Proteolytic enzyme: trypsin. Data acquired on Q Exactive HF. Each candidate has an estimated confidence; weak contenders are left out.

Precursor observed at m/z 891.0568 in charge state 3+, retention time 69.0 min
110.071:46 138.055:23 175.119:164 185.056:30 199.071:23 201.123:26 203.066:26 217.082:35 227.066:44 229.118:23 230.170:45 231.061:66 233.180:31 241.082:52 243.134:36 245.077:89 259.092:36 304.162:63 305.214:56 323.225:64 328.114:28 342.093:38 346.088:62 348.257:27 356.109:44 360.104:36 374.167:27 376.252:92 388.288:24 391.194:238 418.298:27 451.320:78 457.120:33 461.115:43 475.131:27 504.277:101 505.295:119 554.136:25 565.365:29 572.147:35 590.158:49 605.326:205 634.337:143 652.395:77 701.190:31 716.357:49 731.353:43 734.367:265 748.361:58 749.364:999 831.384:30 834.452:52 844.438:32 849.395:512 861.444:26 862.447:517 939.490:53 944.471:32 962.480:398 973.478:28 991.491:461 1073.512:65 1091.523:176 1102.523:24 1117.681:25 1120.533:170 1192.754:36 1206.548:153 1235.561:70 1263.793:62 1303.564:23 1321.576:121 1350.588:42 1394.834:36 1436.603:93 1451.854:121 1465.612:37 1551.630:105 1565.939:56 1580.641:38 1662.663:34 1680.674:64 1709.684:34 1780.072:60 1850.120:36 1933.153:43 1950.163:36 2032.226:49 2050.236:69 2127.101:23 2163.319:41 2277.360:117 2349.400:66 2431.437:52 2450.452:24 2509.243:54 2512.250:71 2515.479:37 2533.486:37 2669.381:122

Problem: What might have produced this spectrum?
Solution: [TMTpro]-AEEDLEEDDDDELDETLSER
Match probability: 0.99

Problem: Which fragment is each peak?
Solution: 175.119: y(1) | 199.071: internal SE-H2O | 201.123: internal LS | 203.066: internal DD-CO | 217.082: internal SE | 227.066: internal ED-H2O | 229.118: internal DL | 231.061: internal DD | 241.082: internal EE-H2O | 243.134: internal LE | 245.077: internal ED | 259.092: internal EE | 304.162: y(2) | 305.214: whole tag | 342.093: internal EDD-H2O | 346.088: internal DDD | 348.257: a(1) | 360.104: internal EDD | 374.167: y(3)-NH3 | 376.252: b(1) | 391.194: y(3) | 461.115: internal DDDD | 475.131: internal EDDD | 504.277: y(4) | 505.295: b(2) | 605.326: y(5) | 634.337: b(3) | 716.357: y(6)-H2O | 731.353: b(4)-H2O | 734.367: y(6) | 749.364: b(4) | 831.384: y(7)-H2O | 834.452: a(5) | 844.438: b(5)-H2O | 849.395: y(7) | 862.447: b(5) | 944.471: y(8)-H2O | 962.480: y(8) | 973.478: b(6)-H2O | 991.491: b(6) | 1073.512: y(9)-H2O | 1091.523: y(9) | 1102.523: b(7)-H2O | 1120.533: b(7) | 1206.548: y(10) | 1235.561: b(8) | 1303.564: y(11)-H2O | 1321.576: y(11) | 1350.588: b(9) | 1436.603: y(12) | 1465.612: b(10) | 1551.630: y(13) | 1580.641: b(11) | 1662.663: y(14)-H2O | 1680.674: y(14) | 1709.684: b(12)